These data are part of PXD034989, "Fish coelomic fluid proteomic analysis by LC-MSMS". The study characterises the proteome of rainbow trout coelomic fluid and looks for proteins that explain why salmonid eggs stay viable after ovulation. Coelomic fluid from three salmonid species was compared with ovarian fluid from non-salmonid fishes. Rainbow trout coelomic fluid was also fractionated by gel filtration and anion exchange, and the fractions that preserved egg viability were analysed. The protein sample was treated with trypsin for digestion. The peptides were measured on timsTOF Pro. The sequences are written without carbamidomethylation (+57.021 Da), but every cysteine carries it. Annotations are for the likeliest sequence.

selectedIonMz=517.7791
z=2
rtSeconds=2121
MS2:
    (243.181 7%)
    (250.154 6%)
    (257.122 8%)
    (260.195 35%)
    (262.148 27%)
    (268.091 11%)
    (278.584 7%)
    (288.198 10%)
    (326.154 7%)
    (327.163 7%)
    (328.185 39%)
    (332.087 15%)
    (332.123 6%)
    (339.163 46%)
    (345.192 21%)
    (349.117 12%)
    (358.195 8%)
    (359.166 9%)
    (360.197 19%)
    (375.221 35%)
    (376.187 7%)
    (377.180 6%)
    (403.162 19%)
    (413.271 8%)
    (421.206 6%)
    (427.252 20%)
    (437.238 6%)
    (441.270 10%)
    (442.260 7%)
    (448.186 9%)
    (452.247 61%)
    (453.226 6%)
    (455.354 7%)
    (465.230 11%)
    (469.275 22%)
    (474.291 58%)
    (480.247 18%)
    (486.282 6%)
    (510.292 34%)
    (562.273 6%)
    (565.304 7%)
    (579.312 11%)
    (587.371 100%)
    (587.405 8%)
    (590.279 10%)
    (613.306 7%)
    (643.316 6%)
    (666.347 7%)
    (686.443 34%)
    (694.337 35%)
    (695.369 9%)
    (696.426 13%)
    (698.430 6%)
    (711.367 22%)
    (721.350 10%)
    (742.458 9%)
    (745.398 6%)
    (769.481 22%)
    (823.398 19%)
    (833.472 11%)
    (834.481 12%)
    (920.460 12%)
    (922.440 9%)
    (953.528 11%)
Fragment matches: [(260.195, "y2 +IK"), (375.221, "y3 +D"), (474.291, "y4 +V"), (587.371, "y5 +I"), (686.443, "y6 +V"), (833.472, "y7 +M(ox)"), (349.117, "b3 +SNM(ox)"), (448.186, "b4 +V"), (358.195, "y3-NH3"), (769.481, "y7-CH4SO"), (332.087, "b3-NH3"), (643.316, "b6-NH3"), (711.367, "b7-CH4SO"), (328.185, "int IVD"), (427.252, "int VIVD"), (441.270, "int IVDI")]
Top hit: SNM(ox)VIVDIK
Confidence in the match: firm
Mods: oxidation on M3
Mass error: -4.0 ppm
Intensity explained: 41%
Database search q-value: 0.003